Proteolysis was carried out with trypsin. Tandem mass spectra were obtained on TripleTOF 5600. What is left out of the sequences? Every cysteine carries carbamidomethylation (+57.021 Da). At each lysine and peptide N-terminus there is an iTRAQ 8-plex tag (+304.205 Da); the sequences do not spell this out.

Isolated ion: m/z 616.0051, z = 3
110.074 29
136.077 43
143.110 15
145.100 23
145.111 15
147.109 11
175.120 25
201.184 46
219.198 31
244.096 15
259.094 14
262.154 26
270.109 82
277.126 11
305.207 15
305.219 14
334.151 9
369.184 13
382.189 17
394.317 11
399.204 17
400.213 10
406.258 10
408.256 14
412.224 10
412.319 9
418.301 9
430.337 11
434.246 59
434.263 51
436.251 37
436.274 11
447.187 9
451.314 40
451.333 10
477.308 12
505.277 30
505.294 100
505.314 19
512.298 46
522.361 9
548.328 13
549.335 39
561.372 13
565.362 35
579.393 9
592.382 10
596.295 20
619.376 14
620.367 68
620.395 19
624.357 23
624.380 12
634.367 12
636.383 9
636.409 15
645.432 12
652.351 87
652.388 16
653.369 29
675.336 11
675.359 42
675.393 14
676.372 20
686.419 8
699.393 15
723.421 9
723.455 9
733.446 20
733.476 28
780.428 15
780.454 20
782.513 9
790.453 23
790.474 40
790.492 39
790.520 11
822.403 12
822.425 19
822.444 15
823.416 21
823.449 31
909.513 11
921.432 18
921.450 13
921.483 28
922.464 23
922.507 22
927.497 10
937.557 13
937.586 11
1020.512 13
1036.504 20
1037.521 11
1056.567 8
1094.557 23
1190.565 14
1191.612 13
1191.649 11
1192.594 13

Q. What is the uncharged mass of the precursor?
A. (m/z − 1.00728) × 3 = 1844.993 Da.

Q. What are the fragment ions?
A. y1 451.314 | y2 565.362 | y3 636.409 | y4 723.421 | y5 780.454 | y7 1056.567 | b1 436.251 | b2 549.335 | b3 620.367 | b4 733.446 | b5 790.474 | b6 937.557 | y2-NH3 548.328 | y3-NH3 619.376 | a1 408.256 | a3 592.382

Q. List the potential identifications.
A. MIALGFEGSANK
Reliability: 0.99